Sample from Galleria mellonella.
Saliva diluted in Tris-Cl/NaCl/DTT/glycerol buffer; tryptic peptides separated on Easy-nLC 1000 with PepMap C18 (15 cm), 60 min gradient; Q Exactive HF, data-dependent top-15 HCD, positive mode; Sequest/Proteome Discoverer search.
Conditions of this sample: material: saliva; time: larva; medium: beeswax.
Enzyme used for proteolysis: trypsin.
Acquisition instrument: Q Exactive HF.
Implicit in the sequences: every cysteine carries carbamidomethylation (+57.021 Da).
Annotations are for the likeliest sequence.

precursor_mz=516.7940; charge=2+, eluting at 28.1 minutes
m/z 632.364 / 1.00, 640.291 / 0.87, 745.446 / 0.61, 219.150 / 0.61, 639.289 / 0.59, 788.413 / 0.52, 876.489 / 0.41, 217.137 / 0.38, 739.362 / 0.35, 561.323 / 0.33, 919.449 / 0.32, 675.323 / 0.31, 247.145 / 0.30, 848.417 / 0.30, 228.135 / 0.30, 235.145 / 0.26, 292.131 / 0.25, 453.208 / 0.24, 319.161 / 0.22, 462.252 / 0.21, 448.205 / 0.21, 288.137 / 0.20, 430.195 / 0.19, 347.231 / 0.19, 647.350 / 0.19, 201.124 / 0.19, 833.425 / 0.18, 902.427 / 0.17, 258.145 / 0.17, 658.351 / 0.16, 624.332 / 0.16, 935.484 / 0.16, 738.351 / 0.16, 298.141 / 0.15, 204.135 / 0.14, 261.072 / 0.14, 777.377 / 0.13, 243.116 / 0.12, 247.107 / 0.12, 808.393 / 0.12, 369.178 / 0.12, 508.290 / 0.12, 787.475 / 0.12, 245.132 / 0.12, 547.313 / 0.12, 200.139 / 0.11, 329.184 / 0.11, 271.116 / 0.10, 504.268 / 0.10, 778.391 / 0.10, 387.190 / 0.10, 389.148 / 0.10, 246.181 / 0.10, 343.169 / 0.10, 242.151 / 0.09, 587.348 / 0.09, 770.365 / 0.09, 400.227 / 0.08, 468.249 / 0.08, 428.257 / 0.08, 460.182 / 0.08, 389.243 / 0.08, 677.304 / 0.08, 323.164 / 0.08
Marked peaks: 632.36: y6; 745.45: y7; 876.49: y8; 561.32: y5; 462.25: y4; 288.14: b3; 347.23: y3; 387.19: internal AVDT; 246.18: y2
Rank 1: GVMLAVDTVK (confidence 0.99)
Molecular formula: C45H81N11O14S
Calculated monoisotopic mass: 1031.5685 Da
Error: +4.8 ppm
Matched intensity: 22%
Bond coverage: 7 of 9
From protein: Heat shock protein 60A-like (LOC113515938, A0A6J1WM77)
Organism: Galleria mellonella
Neutral mass: 1031.573 Da
Residues whose order the peaks leave open: G1-V2, V9-K10